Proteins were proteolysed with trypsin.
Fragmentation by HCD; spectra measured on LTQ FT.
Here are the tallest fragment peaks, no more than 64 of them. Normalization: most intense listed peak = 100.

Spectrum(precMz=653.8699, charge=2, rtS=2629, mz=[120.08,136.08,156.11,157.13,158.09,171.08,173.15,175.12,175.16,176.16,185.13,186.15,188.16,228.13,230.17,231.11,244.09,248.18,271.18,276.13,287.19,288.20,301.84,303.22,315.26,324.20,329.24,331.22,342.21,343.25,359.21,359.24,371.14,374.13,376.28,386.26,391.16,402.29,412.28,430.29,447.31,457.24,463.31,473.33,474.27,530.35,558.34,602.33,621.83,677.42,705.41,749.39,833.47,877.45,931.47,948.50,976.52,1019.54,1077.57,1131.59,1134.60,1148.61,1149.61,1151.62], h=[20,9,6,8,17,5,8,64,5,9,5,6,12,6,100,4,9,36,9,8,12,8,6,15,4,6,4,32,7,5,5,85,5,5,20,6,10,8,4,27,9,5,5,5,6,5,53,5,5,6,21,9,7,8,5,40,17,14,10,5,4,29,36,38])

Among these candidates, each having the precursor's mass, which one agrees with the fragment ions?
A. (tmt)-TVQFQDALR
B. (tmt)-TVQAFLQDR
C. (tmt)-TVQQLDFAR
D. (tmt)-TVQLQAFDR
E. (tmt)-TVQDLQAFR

A fits best. Tally of matched b and y ions: 15 for A, 7 for B, 7 for C, 7 for D and 7 for E.

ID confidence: 0.99
Peak labels: 120.08 F immonium, 157.13 int AL-CO, 158.09 y1-NH3, 175.12 y1, 185.13 int AL, 228.13 int VQ, 230.17 tag ion, 244.09 int QD, 271.18 y2-NH3, 276.13 int QF, 288.20 y2, 303.22 a1, 331.22 b1, 342.21 y3-NH3, 359.24 y3, 391.16 int FQD, 402.29 a2, 412.28 b2-H2O, 430.29 b2, 457.24 y4-NH3, 474.27 y4, 530.35 a3, 558.34 b3, 602.33 y5, 677.42 a4, 705.41 b4, 749.39 y6, 833.47 b5, 877.45 y7, 931.47 b6-NH3, 948.50 b6, 976.52 y8, 1019.54 b7